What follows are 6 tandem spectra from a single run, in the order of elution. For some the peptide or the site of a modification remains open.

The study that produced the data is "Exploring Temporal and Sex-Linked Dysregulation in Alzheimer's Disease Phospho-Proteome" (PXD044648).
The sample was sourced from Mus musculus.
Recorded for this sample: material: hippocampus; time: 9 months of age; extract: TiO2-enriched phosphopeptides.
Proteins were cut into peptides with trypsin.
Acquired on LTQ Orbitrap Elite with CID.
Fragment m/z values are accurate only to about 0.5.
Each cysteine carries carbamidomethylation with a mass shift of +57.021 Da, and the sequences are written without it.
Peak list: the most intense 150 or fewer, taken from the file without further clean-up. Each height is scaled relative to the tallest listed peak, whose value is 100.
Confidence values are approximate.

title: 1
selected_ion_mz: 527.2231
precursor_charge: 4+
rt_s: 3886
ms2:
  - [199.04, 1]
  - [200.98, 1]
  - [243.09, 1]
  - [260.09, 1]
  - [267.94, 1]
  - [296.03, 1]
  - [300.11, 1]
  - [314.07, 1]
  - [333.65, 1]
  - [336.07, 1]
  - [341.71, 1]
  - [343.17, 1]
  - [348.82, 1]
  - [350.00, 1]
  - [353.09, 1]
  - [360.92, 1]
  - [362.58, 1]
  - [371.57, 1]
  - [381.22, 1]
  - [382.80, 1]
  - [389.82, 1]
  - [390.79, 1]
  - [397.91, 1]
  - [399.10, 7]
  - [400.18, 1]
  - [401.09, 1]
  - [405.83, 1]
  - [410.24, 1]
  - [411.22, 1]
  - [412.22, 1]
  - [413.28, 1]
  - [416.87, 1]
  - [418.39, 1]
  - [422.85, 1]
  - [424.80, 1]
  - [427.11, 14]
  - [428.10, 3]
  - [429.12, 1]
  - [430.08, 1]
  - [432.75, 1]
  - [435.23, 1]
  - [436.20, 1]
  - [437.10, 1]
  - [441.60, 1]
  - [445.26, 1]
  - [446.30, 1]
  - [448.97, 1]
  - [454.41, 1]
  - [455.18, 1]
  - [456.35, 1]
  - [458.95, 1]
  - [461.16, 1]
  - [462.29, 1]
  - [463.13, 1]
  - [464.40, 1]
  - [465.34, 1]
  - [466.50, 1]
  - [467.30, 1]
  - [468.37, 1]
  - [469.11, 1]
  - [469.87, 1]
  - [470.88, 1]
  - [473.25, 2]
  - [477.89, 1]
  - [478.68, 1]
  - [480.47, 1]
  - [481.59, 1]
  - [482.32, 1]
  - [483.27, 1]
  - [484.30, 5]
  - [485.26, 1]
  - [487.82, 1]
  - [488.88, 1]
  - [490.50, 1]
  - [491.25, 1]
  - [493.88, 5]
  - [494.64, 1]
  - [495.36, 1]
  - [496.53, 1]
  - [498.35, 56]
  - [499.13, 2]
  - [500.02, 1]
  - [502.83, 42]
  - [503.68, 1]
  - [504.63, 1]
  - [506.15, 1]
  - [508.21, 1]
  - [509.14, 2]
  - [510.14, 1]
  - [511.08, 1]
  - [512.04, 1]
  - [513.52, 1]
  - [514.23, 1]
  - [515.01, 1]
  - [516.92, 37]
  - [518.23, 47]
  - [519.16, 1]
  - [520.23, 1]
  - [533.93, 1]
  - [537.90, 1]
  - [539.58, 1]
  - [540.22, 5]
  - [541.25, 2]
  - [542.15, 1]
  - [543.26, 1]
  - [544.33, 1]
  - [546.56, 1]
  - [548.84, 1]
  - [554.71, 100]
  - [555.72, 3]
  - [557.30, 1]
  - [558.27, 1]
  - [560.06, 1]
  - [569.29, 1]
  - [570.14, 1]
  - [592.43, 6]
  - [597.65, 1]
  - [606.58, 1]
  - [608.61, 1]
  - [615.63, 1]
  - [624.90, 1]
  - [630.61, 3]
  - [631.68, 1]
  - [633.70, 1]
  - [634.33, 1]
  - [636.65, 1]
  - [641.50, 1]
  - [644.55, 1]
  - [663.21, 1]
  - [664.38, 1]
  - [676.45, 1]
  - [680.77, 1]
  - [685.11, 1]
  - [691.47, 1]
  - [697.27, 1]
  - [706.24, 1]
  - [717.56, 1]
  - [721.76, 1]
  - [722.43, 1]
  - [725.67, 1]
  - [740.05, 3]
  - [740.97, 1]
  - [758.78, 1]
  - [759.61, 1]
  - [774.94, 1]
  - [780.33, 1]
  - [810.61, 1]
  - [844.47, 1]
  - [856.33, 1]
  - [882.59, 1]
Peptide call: no confident match

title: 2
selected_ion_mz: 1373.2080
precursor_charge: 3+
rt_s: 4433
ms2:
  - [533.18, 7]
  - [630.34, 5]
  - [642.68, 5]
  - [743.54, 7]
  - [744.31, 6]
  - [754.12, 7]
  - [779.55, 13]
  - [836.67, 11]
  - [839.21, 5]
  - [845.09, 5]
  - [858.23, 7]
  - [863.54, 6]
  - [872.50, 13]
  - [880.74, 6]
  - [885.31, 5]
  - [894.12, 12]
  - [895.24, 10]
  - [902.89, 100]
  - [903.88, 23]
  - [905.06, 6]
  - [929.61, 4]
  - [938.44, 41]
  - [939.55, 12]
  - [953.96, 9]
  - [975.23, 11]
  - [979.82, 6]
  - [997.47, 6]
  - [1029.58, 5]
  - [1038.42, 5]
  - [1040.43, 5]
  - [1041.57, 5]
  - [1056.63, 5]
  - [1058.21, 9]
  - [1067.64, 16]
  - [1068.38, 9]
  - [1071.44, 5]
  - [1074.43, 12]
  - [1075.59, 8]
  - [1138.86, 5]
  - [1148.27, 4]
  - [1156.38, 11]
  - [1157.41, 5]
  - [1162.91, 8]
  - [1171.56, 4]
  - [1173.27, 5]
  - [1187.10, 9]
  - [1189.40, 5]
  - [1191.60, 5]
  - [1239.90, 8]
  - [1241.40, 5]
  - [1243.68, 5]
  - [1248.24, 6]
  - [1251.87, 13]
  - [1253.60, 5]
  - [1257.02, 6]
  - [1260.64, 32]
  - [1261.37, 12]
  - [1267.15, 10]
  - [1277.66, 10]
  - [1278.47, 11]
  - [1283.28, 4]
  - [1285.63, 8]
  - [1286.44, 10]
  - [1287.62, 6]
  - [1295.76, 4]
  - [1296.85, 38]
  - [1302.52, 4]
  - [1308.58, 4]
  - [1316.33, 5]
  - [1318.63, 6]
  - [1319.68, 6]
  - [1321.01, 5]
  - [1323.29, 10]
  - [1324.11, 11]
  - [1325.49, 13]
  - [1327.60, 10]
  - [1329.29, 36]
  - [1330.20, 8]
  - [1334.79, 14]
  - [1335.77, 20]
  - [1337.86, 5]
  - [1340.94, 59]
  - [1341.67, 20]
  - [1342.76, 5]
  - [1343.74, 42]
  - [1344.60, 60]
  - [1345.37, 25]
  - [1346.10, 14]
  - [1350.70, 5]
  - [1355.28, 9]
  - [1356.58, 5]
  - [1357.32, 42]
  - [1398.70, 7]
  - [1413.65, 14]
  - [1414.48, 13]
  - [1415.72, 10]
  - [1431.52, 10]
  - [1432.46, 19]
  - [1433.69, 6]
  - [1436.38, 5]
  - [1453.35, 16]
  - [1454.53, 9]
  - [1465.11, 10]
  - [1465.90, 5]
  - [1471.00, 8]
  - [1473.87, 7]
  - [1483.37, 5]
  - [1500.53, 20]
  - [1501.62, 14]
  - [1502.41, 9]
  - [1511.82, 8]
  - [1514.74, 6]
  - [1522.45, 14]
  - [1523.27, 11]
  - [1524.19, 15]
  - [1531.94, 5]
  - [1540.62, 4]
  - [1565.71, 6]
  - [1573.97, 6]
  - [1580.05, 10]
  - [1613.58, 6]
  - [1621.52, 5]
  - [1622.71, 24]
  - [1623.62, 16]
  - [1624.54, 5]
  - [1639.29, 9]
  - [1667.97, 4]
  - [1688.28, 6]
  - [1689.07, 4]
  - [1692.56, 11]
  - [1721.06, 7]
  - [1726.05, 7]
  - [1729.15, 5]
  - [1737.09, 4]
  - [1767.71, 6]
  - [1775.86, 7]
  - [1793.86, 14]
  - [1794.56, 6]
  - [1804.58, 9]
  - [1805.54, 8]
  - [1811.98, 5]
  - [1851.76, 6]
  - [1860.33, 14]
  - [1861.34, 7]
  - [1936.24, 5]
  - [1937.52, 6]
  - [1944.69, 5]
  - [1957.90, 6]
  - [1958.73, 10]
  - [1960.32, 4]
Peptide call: none found

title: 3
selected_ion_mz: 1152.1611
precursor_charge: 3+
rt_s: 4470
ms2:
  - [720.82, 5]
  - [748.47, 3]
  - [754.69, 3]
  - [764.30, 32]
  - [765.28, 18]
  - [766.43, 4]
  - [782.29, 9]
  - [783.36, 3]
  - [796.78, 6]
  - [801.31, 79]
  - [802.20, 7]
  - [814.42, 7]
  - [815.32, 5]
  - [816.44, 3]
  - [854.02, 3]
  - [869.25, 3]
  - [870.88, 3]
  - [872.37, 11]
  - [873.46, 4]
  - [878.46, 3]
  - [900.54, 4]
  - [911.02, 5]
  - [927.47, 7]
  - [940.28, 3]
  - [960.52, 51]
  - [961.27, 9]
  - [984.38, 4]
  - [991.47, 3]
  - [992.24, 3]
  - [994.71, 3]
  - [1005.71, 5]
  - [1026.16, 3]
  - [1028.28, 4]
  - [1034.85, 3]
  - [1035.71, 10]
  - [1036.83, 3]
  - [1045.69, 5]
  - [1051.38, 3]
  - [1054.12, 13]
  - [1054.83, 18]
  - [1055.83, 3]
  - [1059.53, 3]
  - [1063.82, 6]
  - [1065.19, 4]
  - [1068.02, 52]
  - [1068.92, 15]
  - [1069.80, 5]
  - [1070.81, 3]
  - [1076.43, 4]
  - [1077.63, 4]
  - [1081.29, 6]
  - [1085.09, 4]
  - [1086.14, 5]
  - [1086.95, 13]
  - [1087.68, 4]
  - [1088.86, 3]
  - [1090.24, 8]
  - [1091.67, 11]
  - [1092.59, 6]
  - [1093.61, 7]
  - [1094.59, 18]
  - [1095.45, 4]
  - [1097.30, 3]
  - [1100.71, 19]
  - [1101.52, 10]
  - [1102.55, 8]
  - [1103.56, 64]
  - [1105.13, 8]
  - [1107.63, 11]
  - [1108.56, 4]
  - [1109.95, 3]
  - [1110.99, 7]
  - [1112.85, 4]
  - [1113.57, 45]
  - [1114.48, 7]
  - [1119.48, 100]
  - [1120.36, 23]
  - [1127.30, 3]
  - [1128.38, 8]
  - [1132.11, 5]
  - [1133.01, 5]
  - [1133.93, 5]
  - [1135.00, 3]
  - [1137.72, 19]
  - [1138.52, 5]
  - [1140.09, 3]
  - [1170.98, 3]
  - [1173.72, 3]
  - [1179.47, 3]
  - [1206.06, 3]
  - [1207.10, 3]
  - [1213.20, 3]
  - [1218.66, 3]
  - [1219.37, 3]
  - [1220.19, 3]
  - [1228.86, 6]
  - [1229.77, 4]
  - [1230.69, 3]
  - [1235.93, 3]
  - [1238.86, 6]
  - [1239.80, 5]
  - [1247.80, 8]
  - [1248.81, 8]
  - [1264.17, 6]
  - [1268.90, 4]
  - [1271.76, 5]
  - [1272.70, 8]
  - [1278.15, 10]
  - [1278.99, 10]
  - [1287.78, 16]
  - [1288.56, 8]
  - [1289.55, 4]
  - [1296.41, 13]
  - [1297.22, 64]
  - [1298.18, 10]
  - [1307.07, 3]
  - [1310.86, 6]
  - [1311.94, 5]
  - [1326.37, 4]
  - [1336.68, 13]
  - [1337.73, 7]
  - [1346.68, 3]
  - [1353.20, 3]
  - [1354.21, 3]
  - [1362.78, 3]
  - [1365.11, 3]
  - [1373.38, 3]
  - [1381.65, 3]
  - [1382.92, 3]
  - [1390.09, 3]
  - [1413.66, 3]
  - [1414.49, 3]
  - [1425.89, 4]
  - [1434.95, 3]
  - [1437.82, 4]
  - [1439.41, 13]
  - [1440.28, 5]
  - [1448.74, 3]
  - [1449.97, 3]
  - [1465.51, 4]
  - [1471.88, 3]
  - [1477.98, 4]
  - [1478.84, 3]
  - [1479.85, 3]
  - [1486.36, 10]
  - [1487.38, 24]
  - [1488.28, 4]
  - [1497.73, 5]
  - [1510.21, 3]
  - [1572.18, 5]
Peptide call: unidentified

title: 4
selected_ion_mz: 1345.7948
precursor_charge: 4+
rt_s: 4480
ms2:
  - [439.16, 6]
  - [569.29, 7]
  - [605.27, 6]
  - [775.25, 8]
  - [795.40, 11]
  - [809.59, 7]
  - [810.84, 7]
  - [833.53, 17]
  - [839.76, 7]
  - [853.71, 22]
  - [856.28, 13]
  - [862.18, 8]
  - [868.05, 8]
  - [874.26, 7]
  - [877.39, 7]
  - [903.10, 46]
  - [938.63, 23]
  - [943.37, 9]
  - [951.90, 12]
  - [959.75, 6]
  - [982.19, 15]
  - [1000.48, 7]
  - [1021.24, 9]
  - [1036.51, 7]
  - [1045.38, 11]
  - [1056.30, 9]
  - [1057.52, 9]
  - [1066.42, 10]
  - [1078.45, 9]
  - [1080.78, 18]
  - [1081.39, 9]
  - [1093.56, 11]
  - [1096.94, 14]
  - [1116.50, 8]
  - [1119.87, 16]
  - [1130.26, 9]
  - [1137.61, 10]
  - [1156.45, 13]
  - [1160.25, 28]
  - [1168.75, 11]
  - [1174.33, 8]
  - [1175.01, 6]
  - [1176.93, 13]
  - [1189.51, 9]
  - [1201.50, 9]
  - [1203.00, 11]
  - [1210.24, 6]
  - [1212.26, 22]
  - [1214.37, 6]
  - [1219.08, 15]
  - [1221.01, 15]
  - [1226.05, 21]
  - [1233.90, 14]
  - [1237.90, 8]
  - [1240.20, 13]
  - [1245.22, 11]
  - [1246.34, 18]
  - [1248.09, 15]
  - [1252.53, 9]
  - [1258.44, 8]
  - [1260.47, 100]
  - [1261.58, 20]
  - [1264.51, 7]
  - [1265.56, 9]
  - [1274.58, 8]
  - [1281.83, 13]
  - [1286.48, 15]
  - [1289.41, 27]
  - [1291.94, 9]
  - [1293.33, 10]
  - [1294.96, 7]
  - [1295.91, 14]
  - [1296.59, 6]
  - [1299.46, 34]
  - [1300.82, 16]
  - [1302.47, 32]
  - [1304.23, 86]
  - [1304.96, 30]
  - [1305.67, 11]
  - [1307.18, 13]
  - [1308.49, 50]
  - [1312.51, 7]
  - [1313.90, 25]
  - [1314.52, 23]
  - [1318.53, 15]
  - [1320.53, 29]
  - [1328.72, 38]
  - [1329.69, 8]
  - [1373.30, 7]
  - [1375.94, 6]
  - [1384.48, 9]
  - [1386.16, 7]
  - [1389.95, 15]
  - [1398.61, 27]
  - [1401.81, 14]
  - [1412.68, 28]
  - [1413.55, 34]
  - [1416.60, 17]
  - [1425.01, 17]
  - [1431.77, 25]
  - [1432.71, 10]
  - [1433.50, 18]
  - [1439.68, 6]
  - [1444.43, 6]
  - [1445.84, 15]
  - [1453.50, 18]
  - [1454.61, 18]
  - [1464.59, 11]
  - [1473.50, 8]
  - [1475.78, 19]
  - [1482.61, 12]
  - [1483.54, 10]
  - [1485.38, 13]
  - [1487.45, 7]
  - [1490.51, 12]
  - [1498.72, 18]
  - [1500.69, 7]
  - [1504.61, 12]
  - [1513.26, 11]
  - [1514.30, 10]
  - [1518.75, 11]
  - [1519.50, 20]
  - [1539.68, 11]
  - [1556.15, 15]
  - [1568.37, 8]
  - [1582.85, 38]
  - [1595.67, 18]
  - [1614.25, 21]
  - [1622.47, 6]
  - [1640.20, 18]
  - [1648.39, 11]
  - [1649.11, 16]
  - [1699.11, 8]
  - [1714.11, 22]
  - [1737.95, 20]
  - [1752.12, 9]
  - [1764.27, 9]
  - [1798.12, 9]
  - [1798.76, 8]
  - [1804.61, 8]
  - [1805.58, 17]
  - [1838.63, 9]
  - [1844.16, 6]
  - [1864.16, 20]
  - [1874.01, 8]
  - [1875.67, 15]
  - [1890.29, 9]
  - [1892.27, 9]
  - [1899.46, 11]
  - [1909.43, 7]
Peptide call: unassigned

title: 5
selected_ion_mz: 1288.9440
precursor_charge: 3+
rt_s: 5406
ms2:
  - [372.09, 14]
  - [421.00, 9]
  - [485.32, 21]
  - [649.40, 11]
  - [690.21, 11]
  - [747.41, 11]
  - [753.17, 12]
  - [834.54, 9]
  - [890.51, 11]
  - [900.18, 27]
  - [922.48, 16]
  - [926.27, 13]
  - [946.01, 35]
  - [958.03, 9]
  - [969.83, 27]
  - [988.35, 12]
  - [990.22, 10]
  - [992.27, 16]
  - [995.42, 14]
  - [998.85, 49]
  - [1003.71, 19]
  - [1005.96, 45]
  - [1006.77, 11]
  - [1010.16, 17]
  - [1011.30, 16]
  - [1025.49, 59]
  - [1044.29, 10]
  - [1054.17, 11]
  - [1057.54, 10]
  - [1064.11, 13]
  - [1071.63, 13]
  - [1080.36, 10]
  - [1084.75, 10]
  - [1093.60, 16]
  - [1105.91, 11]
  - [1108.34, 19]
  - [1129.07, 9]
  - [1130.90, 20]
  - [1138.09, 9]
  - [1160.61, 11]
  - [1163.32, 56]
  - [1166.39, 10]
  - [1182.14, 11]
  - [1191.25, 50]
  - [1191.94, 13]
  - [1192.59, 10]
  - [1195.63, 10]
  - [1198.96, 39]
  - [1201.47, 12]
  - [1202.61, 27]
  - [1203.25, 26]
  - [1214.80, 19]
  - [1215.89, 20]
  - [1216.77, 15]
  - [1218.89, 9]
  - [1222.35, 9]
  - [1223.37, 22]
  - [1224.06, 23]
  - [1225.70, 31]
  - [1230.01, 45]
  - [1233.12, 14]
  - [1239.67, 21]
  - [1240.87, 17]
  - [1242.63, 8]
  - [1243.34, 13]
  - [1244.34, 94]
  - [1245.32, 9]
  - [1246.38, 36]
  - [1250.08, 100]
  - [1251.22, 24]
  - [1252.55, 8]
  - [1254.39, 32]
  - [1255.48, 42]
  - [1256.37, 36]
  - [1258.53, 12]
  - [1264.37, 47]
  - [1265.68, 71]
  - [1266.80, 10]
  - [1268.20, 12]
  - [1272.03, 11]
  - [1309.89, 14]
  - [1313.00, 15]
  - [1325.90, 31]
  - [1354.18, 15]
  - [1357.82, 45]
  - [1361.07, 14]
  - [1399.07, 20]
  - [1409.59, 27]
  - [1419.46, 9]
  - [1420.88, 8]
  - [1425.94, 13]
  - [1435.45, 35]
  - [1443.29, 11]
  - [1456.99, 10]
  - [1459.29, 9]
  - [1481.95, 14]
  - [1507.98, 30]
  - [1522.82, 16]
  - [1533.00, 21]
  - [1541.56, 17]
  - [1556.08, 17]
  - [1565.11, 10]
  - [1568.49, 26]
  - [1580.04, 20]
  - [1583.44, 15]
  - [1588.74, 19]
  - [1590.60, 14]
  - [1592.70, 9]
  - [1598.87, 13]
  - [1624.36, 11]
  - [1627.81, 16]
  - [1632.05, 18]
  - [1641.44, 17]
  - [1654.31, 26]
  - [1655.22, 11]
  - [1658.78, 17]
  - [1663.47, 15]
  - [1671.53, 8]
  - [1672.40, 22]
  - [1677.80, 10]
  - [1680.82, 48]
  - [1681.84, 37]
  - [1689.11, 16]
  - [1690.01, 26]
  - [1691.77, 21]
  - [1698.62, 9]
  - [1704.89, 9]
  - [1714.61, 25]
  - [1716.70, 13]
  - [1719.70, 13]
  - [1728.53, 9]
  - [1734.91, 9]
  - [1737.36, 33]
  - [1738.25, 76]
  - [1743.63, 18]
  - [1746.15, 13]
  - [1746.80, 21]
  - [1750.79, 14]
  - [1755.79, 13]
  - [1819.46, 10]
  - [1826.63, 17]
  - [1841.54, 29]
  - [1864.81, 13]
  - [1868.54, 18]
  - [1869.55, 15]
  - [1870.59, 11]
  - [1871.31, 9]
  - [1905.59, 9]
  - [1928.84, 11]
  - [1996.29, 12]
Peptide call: no peptide assigned

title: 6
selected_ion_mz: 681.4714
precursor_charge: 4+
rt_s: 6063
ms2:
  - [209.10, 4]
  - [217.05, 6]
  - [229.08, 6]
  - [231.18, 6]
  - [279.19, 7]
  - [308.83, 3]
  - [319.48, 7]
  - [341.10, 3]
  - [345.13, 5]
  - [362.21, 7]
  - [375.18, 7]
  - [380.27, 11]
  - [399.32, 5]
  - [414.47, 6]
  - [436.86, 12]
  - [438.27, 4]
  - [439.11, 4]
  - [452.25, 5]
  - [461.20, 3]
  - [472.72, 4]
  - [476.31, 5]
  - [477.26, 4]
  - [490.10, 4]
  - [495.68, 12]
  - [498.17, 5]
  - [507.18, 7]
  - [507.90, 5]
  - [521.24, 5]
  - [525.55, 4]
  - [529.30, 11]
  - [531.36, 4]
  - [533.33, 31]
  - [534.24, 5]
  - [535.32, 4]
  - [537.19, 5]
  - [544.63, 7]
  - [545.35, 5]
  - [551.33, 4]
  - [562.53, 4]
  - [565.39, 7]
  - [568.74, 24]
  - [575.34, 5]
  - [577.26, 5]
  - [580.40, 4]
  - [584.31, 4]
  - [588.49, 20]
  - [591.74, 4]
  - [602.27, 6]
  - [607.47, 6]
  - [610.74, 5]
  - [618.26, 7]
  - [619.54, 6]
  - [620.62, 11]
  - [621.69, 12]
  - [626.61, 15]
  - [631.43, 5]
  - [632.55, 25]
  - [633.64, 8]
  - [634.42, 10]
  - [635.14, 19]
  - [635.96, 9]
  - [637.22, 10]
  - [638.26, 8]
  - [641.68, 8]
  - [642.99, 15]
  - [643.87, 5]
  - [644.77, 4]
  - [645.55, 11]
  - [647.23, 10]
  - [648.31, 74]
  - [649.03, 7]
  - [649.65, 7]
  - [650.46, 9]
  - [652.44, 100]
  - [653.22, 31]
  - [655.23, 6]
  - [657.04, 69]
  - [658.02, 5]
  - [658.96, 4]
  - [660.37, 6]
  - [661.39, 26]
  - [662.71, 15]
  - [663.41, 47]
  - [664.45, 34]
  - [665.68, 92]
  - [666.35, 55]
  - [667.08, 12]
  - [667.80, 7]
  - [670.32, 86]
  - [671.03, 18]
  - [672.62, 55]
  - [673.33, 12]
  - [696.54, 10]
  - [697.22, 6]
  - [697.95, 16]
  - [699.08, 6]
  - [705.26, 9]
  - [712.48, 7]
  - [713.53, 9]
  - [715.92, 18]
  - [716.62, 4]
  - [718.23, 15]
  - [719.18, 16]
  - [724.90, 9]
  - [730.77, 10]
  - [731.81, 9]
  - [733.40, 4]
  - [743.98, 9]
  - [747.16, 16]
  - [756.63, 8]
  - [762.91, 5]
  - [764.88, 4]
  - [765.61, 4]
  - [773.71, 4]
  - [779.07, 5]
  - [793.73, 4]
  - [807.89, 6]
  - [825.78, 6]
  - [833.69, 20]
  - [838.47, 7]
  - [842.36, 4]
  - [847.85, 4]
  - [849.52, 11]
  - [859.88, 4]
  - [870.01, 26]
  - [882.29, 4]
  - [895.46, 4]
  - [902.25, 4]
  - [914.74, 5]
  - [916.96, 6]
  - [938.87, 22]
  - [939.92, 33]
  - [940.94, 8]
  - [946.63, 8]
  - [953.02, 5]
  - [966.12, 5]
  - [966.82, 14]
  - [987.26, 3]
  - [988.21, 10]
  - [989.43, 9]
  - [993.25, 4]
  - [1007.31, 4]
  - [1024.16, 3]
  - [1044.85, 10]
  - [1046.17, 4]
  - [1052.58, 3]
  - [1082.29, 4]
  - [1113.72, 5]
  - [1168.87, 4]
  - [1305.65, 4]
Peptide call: none found